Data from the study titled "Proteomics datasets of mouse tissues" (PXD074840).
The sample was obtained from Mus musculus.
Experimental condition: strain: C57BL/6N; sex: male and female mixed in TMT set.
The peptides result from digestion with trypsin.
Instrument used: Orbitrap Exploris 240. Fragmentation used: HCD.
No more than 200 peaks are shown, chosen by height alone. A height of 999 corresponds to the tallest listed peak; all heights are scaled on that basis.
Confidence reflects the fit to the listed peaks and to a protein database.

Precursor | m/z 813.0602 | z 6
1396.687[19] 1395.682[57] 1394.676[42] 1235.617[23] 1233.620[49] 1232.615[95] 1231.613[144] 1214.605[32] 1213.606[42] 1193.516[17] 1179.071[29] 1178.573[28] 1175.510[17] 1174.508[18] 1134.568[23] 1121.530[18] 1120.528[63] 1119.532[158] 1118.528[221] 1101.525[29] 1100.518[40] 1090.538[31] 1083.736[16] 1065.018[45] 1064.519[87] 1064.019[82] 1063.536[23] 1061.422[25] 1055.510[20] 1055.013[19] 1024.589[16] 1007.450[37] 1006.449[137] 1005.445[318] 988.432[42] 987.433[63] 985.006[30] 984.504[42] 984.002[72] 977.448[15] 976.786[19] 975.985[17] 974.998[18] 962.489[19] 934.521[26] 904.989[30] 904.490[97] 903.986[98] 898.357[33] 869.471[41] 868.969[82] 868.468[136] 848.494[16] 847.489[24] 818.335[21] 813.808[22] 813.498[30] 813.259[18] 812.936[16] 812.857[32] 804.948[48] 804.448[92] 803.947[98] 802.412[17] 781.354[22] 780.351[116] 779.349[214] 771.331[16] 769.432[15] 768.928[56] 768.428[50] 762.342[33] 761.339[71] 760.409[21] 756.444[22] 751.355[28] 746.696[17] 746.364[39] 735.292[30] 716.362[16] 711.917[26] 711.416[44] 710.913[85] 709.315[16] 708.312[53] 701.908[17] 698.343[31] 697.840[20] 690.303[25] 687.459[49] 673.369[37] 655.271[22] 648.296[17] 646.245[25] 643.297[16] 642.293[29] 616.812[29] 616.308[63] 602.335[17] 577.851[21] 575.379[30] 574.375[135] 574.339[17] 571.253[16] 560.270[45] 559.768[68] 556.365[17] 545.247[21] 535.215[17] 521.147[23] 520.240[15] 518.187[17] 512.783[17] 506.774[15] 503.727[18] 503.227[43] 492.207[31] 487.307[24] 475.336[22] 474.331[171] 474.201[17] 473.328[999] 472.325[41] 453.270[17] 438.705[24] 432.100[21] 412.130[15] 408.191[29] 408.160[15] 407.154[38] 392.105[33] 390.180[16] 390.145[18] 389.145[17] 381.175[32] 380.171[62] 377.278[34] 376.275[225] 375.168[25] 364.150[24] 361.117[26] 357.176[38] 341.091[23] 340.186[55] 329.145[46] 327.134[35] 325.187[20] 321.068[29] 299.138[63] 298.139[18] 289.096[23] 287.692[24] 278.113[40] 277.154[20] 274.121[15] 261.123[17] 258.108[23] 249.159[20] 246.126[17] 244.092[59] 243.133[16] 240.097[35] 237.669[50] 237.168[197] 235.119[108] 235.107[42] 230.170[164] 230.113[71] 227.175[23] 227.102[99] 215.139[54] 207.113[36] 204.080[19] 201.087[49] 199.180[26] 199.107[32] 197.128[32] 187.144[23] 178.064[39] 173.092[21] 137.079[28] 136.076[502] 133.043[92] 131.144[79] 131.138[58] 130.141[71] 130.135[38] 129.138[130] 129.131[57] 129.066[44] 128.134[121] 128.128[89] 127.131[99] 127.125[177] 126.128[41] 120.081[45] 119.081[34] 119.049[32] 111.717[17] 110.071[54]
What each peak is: y1 +K[TMT6plex] = 376.28, y2 +P = 473.33, y2++ = 237.17, y3 +T = 574.38, y3++ = 287.69, y4 +L = 687.46, y5 +C[Carbamidomethyl] = 847.49, y6 +S = 934.52, y8++ +K[TMT6plex]E = 710.91, y9++ +D = 768.43, y10++ +A = 803.95, y11++ +E = 868.47, y12++ +A = 903.99, y13++ +C[Carbamidomethyl] = 984.00, y14++ +C[Carbamidomethyl] = 1064.02, y16++ +TQ = 1178.57, b2 +HP = 235.12, b4 +YF = 545.25, b5 +Y = 708.31, b6 +A = 779.35, b6++ = 390.18, b7++ +P = 438.71, b8 +E = 1005.45, b8++ = 503.23, b9 +L = 1118.53, b9++ = 559.77, b10 +L = 1231.61, b10++ = 616.31, b11 +Y = 1394.68, b11++ = 697.84, y3-H2O = 556.37, y8-H2O++ = 701.91, y13-H2O++ = 975.00, y14-H2O++ = 1055.01, b3-H2O = 380.17, b5-H2O = 690.30, b6-H2O = 761.34, b8-H2O = 987.43, b9-H2O = 1100.52, b10-H2O = 1213.61, a6 = 751.36, a8 = 977.45, a9 = 1090.54, int. AE-CO = 173.09, int. LT-CO = 187.14, int. LT-H2O = 197.13, int. TP = 199.11, int. LL-CO = 199.18, int. AE = 201.09, int. YA-CO = 207.11, int. LT = 215.14, int. PE = 227.10, int. LL = 227.18, int. TQ = 230.11, int. YA = 235.11, int. EQ-H2O = 240.10, int. EL = 243.13, int. NE = 244.09, int. C[Carbamidomethyl]L-CO = 246.13, int. LY-CO = 249.16, int. EQ = 258.11, int. PY = 261.12, int. C[Carbamidomethyl]L = 274.12, int. LY = 277.15, int. YN = 278.11, int. QC[Carbamidomethyl] = 289.10, int. APE = 298.14, int. YY-CO = 299.14, int. C[Carbamidomethyl]C[Carbamidomethyl] = 321.07, int. YY = 327.13, int. AEQ = 329.15, int. PEL = 340.19, int. NEI = 357.18, int. C[Carbamidomethyl]AE = 361.12, int. YAE = 364.15, int. C[Carbamidomethyl]LT = 375.17, int. YNE-H2O = 389.15, int. TQC[Carbamidomethyl] = 390.15, int. C[Carbamidomethyl]C[Carbamidomethyl]A = 392.11, int. YNE = 407.15, int. PYF = 408.19, int. PELL = 453.27, int. YFY = 474.20, int. K[TMT6plex]E = 487.31, int. YAEQ = 492.21, int. YNEI = 520.24, int. C[Carbamidomethyl]C[Carbamidomethyl]AE = 521.15, int. EQYN = 535.22, int. PYFY = 571.25, int. K[TMT6plex]ES = 574.34, int. DK[TMT6plex]E = 602.34, int. PYFYA = 642.29, int. EADK[TMT6plex] = 673.37, imm H = 110.07, imm F = 120.08, imm C(cam) = 133.04, imm Y = 136.08, tag ion = 230.17, tag reporter = 126.13, tag reporter = 127.13, tag reporter = 127.13, tag reporter = 128.13, tag reporter = 128.13, tag reporter = 129.13, tag reporter = 129.14, tag reporter = 130.14, tag reporter = 130.14, tag reporter = 131.14, tag reporter = 131.14, imm Y isotope = 137.08, y2++ isotope = 237.67, y1 isotope = 377.28, b3-H2O isotope = 381.18, int. YNE isotope = 408.16, y2 isotope = 474.33, y2 2nd isotope = 475.34, b8++ isotope = 503.73, b9++ isotope = 560.27, y3 isotope = 575.38, b10++ isotope = 616.81, int. PYFYA isotope = 643.30, b11++ isotope = 698.34, b5 isotope = 709.32, y8++ isotope = 711.42, y8++ 2nd isotope = 711.92, b6-H2O isotope = 762.34, y9++ isotope = 768.93, y9++ 2nd isotope = 769.43, b6 isotope = 780.35, b6 2nd isotope = 781.35, y10++ isotope = 804.45, y10++ 2nd isotope = 804.95, y5 isotope = 848.49, y11++ isotope = 868.97, y11++ 2nd isotope = 869.47, y12++ isotope = 904.49, y12++ 2nd isotope = 904.99, y13++ isotope = 984.50, y13++ 2nd isotope = 985.01, b8-H2O isotope = 988.43, b8 isotope = 1006.45, b8 2nd isotope = 1007.45, y14-H2O++ isotope = 1055.51, y14++ isotope = 1064.52, y14++ 2nd isotope = 1065.02, b9-H2O isotope = 1101.53, b9 isotope = 1119.53, b9 2nd isotope = 1120.53, b9 3rd isotope = 1121.53, y16++ isotope = 1179.07, b10-H2O isotope = 1214.61, b10 isotope = 1232.62, b10 2nd isotope = 1233.62, b11 isotope = 1395.68, b11 2nd isotope = 1396.69
Peptide matches:
  HPYFYAPELLYYAEQYNEILTQC[Carbamidomethyl]C[Carbamidomethyl]AEADK[TMT6plex]ESC[Carbamidomethyl]LTPK[TMT6plex] - 0.99
PTMs: carbamidomethylation on C23, carbamidomethylation on C24, a TMT 6/10/11-plex tag on K29, carbamidomethylation on C32 and a TMT 6/10/11-plex tag on K36
Elemental formula: C214[13C]8H328N48[15N]2O67S3
Monoisotopic mass: 4872.3167 Da
Precursor mass error: +0.2 ppm
Intensity explained: 91%
Protein's organism: Mus musculus
Precursor neutral mass: 4872.318 Da